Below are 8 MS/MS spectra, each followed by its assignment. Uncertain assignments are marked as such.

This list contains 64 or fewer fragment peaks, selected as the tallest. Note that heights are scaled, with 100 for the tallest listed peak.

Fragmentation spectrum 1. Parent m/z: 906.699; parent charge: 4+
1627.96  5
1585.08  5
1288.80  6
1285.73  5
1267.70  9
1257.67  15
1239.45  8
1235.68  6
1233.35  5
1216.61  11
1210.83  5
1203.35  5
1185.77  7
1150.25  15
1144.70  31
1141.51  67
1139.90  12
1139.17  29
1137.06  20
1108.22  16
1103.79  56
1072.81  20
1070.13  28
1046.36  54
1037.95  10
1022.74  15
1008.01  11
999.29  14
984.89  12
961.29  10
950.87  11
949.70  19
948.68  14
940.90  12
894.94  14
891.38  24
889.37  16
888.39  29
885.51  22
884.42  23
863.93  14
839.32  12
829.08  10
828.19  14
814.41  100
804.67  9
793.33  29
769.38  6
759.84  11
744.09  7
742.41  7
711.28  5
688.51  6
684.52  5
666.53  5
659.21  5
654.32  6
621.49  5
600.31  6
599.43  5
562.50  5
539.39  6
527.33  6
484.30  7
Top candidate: [Gln->pyro-Glu]-QMERPDAAGISAGC[Carbamidomethyl]GIEGMEAADLDILLPRRTAR, 0.60 or another sequence or form, 0.40
Measured neutral mass: 3622.767 Da
Explained peaks: b7-H2O 793.33, b17(2+) 863.93, y17(2+) 949.70, b20(2+) 1022.74, b33-H2O(3+) 1144.70, y10 1210.83, b13 1267.70

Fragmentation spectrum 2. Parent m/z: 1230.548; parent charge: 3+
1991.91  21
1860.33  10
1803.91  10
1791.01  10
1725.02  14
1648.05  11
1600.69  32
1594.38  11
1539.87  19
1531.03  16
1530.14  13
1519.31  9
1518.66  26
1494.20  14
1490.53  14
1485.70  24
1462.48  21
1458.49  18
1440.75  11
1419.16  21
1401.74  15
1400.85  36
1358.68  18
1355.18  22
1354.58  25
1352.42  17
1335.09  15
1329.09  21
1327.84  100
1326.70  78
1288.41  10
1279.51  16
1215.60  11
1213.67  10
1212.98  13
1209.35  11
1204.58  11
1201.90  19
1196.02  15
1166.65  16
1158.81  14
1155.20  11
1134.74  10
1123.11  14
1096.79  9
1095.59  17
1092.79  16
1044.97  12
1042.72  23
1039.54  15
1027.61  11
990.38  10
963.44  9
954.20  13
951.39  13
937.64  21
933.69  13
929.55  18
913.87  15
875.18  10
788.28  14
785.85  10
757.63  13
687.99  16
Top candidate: KIVHNQEIEVSSSSPDLGDDEEDEEVEESSTEK, 0.90
Formula: C150H237N39O69
Share of listed intensity explained: 14%
Measured neutral mass: 3688.622 Da
Explained peaks: y16(2+) 913.87, y10 1166.65, b22-H2O(2+) 1196.02, b24(2+) 1326.70, y27(2+) 1485.70, y31(2+) 1725.02

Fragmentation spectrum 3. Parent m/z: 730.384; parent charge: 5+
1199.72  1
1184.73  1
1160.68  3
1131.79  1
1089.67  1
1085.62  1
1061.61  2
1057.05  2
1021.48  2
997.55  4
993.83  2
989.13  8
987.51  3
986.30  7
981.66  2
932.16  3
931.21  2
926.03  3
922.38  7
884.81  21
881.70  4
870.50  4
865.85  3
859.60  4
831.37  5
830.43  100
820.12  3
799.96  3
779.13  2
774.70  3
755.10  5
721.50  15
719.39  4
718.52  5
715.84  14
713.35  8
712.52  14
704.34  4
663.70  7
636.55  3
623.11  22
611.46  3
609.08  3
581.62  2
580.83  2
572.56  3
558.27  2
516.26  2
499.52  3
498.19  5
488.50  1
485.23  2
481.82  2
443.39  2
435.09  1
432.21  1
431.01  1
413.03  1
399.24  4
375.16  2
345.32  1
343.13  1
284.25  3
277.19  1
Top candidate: KVVNEVSQLYPEVTVNHLLVDAC[Carbamidomethyl]SMHLITNPK, 0.90
Formula: C161H263N43O49S2
Share of listed intensity explained: 42%
Measured neutral mass: 3646.884 Da
Explained peaks: b9(2+) 499.52, b10(2+) 580.83, y19-H2O(3+) or b19-H2O(3+) 715.84, y14(2+) 799.96, y22(3+) 830.43, y23(3+) 884.81, b9 997.55, b10 1160.68

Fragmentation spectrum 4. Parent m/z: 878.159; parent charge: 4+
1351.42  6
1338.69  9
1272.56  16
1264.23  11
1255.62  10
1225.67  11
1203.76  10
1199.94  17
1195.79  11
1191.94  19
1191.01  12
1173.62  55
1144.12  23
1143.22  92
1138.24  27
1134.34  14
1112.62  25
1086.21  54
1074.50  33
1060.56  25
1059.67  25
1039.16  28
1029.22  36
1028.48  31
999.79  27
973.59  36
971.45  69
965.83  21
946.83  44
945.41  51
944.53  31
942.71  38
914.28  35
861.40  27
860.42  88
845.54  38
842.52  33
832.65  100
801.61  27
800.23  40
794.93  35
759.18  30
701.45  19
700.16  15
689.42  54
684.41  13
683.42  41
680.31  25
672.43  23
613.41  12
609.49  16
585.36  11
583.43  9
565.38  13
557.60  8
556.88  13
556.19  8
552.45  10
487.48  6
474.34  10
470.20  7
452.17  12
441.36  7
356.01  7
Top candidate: LDEKGEPTLELNDDGGYFDLAPTDLGENC[Carbamidomethyl]RR, 0.90
Formula: C148H229N41O56S
Share of listed intensity explained: 39%
Measured neutral mass: 3508.607 Da
Explained peaks: b10(2+) 556.88, y10(2+) 609.49, b11(2+) 613.41, b6 672.43, y12(2+) 701.45, y21(3+) 800.23, y14(2+) 832.65, b16(2+) 842.52, y15(2+) 914.28, y16(2+) 942.71, y25(3+) 946.83, y18(2+) 1028.48, y19(2+) 1086.21, b10 1112.62, b21-H2O(2+) 1138.24, y20(2+) 1143.22, b22(2+) 1195.79, y21(2+) 1199.94, b11 1225.67, y22(2+) 1264.23, b25-H2O(2+) 1351.42

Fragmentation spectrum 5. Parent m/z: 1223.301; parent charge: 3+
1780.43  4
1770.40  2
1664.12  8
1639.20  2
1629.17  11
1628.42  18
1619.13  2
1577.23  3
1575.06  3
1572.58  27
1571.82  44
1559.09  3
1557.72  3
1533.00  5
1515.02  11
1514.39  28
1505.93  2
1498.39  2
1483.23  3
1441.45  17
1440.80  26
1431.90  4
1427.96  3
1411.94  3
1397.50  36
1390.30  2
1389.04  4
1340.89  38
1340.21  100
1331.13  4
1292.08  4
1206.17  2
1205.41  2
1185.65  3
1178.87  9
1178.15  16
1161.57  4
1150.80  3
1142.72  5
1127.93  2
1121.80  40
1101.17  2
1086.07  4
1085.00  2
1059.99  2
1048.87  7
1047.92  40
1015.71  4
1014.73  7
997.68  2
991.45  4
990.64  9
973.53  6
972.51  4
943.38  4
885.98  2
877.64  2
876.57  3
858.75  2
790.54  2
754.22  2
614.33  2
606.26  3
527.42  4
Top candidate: GADVAIDFSNPNLLFPLLDEDFHLPLVVATTGEK, 0.90
Formula: C169H259N39O52
Share of listed intensity explained: 29%
Measured neutral mass: 3666.881 Da
Explained peaks: b6 527.42, y6 606.26, b9 876.57, b9 isotope 877.64, y16(2+) 885.98, b10-H2O 972.51, b10 or y18-NH3(2+) 990.64, y10 1014.73, y10 isotope 1015.71, y19(2+) or y28(3+) 1047.92, y24(2+) 1340.21, y13 1411.94, b15-NH3 1557.72

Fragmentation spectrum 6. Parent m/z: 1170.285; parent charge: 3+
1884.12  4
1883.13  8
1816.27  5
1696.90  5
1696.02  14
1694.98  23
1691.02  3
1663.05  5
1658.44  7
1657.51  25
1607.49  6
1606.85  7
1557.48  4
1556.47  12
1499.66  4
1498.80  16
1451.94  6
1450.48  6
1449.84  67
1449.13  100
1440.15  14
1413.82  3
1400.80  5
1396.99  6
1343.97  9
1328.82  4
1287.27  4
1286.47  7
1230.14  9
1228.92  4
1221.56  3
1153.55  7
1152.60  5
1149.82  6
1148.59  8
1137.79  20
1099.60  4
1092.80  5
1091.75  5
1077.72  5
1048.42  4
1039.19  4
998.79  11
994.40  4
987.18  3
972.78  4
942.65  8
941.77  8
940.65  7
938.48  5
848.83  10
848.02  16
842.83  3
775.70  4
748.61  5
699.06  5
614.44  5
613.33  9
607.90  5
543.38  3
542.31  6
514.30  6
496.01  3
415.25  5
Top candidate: VPTTDVPLDLYLSVLGMPGQTAYHGLLDIGQPK, 0.90
Formula: C160H254N38O48S
Share of listed intensity explained: 47%
Measured neutral mass: 3507.833 Da
Explained peaks: b5 514.30, y5 542.31, b6 613.33, b6 isotope 614.44, y16(2+) 848.02, b9 938.48, y9 940.65, y18(2+) 941.77, y19(2+) 998.79, y20-H2O(2+) 1039.19, y20(2+) 1048.42, y10 1077.72, y21(2+) 1091.75, y22(2+) 1148.59, y23(2+) 1230.14, y24(2+) 1286.47, y25(2+) 1343.97, y27-H2O(2+) or y27-NH3(2+) 1440.15, y27(2+) 1449.13, y16 1694.98, y16 isotope 1696.02, y18 1883.13, y18 isotope 1884.12

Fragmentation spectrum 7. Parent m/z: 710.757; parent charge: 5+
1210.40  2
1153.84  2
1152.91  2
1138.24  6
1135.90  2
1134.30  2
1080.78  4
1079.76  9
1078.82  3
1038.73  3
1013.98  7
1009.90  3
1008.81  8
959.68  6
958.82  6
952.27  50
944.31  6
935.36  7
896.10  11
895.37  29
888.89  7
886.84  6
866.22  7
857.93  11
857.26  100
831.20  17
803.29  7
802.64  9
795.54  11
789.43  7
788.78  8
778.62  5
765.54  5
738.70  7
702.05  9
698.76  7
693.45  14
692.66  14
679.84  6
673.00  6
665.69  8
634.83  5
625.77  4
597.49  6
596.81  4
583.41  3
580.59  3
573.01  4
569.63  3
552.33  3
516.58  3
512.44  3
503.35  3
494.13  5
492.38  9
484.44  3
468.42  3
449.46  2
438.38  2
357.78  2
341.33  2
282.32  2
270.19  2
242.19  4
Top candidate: LGFYAPTAGQEASQLASQYALEKEDYILPGYR, 0.60 or another sequence or form, 0.40
Measured neutral mass: 3548.749 Da
Explained peaks: y4 492.38, b5 552.33

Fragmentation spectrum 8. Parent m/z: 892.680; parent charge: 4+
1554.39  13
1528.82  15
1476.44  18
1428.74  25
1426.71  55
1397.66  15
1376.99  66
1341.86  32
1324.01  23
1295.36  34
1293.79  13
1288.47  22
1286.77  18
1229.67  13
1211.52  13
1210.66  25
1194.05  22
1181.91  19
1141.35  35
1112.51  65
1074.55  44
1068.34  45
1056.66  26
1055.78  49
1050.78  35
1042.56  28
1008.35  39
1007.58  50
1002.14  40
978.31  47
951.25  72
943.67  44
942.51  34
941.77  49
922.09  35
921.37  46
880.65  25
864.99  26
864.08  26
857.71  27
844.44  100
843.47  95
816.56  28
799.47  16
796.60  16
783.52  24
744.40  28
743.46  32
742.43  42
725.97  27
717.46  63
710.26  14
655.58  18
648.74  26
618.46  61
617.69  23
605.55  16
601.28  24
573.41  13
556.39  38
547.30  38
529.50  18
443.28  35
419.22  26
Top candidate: KVDLDTHAITDQIDYLTADEEDSYVVAQANSK, 0.99
Formula: C153H239N39O59
Share of listed intensity explained: 44%
Measured neutral mass: 3566.691 Da
Explained peaks: y4 419.22, y5 547.30, y6-NH3 601.28, b11(2+) 605.55, y6 618.46, b17(3+) 648.74, y7 717.46, b13(2+) 725.97, b14(2+) 783.52, b21(3+) 796.60, y8-NH3 799.47, y8 816.56, y16(2+) or b23(3+) 864.08, b15(2+) 864.99, b8 880.65, b16(2+) 921.37, b25(3+) 951.25, y18(2+) 1002.14, b18(2+) 1007.58, b28(3+) or y19-H2O(2+) 1050.78, b29(3+) 1074.55, b30(3+) 1112.51, b21(2+) 1194.05, y23(2+) 1288.47, b23(2+) 1295.36, b24(2+) 1376.99

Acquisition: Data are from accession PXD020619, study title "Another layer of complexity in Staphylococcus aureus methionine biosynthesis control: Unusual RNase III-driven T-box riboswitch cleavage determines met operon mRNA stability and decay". Source species: Staphylococcus aureus subsp. aureus str. Newman. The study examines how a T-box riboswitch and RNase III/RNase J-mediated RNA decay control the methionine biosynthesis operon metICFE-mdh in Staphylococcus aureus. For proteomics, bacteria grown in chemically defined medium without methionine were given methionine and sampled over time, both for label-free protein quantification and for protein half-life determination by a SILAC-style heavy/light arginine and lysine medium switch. Digested with trypsin. Expect fragment mass errors of up to 0.5 m/z.